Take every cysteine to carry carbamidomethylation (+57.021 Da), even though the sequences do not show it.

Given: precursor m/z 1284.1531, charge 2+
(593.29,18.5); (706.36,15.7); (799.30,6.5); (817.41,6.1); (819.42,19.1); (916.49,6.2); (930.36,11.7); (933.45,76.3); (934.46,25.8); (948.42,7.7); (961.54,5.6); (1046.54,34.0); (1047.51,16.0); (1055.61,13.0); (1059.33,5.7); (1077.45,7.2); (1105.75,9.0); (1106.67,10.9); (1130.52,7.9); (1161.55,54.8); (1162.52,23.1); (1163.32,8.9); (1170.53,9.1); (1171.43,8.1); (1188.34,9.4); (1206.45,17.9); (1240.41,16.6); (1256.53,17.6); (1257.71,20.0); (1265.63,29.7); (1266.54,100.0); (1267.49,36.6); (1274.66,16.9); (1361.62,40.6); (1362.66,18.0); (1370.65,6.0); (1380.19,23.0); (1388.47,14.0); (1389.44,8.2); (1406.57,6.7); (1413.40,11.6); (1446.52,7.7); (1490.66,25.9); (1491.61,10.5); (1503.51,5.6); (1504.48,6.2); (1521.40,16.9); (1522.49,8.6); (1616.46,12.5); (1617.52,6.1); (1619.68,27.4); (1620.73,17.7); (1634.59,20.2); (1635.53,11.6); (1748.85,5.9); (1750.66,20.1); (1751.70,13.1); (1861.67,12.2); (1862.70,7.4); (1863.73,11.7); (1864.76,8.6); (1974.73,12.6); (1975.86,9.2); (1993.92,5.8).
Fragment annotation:
| m/z | ion |
|---|---|
| 593.29 | y5 |
| 706.36 | y6 +L |
| 819.42 | y7 +L |
| 933.45 | y8 +N |
| 1046.54 | y9 +I |
| 1161.55 | y10 +D |
| 1274.66 | y11 +L |
| 1361.62 | y12 +S |
| 1490.66 | y13 +E |
| 1619.68 | y14 +E |
| 1750.66 | y15 +M |
| 817.41 | b8 |
| 948.42 | b9 +M |
| 1077.45 | b10 +E |
| 1206.45 | b11 +E |
| 1406.57 | b13 +SL |
| 1634.59 | b15 +DI |
| 1748.85 | b16 +N |
| 1861.67 | b17 +L |
| 1974.73 | b18 +L |
| 916.49 | y8-NH3 |
| 1257.71 | y11-NH3 |
| 799.30 | b8-H2O |
| 930.36 | b9-H2O |
| 1059.33 | b10-H2O |
| 1188.34 | b11-H2O |
| 1388.47 | b13-H2O |
| 1503.51 | b14-H2O |
| 1504.48 | b14-NH3 |
| 934.46 | y8 isotope |
| 1047.51 | y9 isotope |
| 1162.52 | y10 isotope |
| 1362.66 | y12 isotope |
| 1389.44 | b13-H2O isotope |
| 1491.61 | y13 isotope |
| 1620.73 | y14 isotope |
| 1635.53 | b15 isotope |
| 1751.70 | y15 isotope |
| 1862.70 | b17 isotope |
Peptide matches:
* TSGDTLELMEESLDINLLNNAIR[Label:13C(6)] | 0.99
Modifications: a heavy SILAC label on R23
Chemical formula: C101[13C]6H181N29O41S
Precursor mass error: +1.0 ppm
Explained intensity: 63%
Cleavages seen: 11 of 22
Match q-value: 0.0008
Protein match: Nuclear pore complex protein Nup160 (NUP160, Q12769)
Location: 107-129
Protein's organism: Homo sapiens
Stretches of unproven order: T1-L8, N19-R23

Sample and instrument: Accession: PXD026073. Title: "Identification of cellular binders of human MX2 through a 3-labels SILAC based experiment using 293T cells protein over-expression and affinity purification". Species sampled: Homo sapiens. Recorded for this sample: strain: 293T; material: cell lysate; extract: streptavidin affinity purification. Proteolytic enzyme: trypsin. Instrument | LTQ Orbitrap Velos. Fragment m/z values are accurate only to about 0.5.